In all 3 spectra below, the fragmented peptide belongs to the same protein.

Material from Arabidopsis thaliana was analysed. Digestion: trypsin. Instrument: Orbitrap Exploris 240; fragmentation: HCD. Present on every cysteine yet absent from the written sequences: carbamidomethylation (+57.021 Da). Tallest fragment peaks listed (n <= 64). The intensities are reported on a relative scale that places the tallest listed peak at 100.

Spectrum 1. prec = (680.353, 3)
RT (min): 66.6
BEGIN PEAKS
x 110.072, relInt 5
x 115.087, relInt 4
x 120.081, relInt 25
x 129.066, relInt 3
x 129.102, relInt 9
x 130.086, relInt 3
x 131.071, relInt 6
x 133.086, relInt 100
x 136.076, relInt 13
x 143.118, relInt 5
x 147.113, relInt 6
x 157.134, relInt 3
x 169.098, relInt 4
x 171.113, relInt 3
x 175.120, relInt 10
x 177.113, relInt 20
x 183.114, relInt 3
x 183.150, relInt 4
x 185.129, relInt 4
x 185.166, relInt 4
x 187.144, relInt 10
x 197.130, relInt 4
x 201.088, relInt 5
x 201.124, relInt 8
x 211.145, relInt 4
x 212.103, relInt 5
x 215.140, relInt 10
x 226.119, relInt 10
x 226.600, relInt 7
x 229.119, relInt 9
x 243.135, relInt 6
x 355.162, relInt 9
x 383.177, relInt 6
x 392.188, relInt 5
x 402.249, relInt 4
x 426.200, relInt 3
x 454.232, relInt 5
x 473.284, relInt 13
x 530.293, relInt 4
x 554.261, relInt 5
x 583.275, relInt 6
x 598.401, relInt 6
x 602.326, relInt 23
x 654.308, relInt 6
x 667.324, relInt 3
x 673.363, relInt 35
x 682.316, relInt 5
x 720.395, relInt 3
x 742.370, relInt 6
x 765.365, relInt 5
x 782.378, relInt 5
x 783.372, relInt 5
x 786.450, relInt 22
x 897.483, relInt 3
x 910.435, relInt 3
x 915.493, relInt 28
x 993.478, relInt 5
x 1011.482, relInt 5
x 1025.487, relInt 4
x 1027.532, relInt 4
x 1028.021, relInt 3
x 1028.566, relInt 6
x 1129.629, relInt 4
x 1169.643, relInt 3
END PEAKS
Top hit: IDPQEAQQTLEIAEANLR
ID confidence: 99%
Annotated peaks:
y1 +R 175.120
y3 +NL 402.249
y4 +A 473.284
y5 +E 602.326
y6 +A 673.363
y7 +I 786.450
y8 +E 915.493
y9 +L 1028.566
y10 +T 1129.629
b2 +ID 229.119
b4 +PQ 454.232
b5 +E 583.275
b6 +A 654.308
b7 +Q 782.378
b8 +Q 910.435
b9 +T 1011.482
y8-H2O 897.483
b9-H2O 993.478
a2 201.124
int PQE 355.162
int PQEA 426.200
int PQEAQ 554.261
int PQEAQQ 682.316

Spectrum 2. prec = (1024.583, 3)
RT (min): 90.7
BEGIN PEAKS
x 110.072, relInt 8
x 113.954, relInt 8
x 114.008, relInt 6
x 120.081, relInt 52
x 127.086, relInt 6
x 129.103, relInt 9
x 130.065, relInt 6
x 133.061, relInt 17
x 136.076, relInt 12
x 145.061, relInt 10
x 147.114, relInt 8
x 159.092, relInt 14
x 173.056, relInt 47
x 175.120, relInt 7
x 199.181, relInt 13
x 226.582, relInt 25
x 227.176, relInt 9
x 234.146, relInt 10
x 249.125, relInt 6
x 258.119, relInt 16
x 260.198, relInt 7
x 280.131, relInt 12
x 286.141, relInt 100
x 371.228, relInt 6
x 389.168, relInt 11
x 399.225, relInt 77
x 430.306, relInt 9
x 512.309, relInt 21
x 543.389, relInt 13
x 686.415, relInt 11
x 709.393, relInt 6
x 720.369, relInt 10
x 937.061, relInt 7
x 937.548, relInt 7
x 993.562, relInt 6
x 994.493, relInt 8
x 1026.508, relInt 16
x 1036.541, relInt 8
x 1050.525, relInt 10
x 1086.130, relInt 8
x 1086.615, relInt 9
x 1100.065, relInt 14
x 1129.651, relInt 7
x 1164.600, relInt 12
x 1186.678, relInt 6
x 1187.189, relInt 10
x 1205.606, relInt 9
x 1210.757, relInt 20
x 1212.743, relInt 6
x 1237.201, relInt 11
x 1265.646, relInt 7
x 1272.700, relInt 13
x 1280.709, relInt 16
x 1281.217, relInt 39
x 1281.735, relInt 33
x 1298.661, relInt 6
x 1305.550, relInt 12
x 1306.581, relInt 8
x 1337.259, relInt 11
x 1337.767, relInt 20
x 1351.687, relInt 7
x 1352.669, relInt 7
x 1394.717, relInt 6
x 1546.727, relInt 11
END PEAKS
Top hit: (+43.01)-EIILSTNSGQIGVLANHAPIATAVDIGILK
ID confidence: 90%
Annotated peaks:
y1 +K 147.114
y2 +L 260.198
y4 +GI 430.306
y5 +I 543.389
y12 1210.757
y19 2+ 937.061
y22 2+ +GQI 1086.130
y23 2+ +S 1129.651
y24 2+ +N 1186.678
y25 2+ +T 1237.201
y26 2+ +S 1280.709
y27 2+ +L 1337.259
b1 +(+43.01)-E 173.056
b2 +I 286.141
b3 +I 399.225
b4 +L 512.309
y1-H2O 129.103
a1 145.061
a3 371.228
int II-CO 199.181
int II 227.176
H immonium 110.072
y24 2+ isotope 1187.189
y26 2+ isotope 1281.217
y27 2+ isotope 1337.767

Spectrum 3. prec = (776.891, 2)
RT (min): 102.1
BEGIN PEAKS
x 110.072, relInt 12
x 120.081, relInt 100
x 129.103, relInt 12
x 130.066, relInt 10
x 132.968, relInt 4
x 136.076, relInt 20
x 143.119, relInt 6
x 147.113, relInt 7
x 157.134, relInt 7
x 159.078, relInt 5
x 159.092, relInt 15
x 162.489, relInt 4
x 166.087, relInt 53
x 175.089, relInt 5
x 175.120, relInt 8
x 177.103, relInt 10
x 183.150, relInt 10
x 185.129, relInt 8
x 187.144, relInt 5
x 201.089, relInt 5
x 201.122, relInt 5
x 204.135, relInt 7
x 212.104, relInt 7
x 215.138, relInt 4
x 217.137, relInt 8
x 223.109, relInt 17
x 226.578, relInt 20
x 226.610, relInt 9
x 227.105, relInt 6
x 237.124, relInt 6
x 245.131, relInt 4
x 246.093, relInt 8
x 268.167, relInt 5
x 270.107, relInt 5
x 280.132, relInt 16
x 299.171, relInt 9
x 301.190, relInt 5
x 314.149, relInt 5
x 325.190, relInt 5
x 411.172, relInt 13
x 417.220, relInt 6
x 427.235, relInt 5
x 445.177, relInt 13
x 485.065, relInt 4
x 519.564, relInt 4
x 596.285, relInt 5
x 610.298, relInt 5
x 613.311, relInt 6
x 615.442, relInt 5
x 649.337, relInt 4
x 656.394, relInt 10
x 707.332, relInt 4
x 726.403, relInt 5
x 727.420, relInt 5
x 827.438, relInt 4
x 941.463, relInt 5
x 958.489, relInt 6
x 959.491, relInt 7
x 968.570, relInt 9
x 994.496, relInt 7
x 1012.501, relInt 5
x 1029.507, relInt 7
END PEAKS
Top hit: LANQWLTMALMGGF
ID confidence: 99%
Annotated peaks:
y1 +F 166.087
y2 +G 223.109
y3 +G 280.132
y4 +M 411.172
b2 +LA 185.129
b3 +N 299.171
b4 +Q 427.235
b5 +W 613.311
b6 +L 726.403
b7 +T 827.438
b8 +M 958.489
b9 +A 1029.507
b5-NH3 596.285
b8-NH3 941.463
b9-NH3 1012.501
a2 157.134
int LM-CO 217.137
int LM 245.131
int MGG 246.093
int ANQ 314.149
int LTMA 417.220
F immonium 120.081
W immonium 159.092
b8 isotope 959.491

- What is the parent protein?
  ATP synthase epsilon chain, chloroplastic (atpE, P09468).

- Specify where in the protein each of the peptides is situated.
  EIILSTNSGQIGVLANHAPIATAVDIGILK (21-50), LANQWLTMALMGGF (53-66), IDPQEAQQTLEIAEANLR (87-104).

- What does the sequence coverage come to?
  The protein has 132 residues and they cover 62 of them (47%).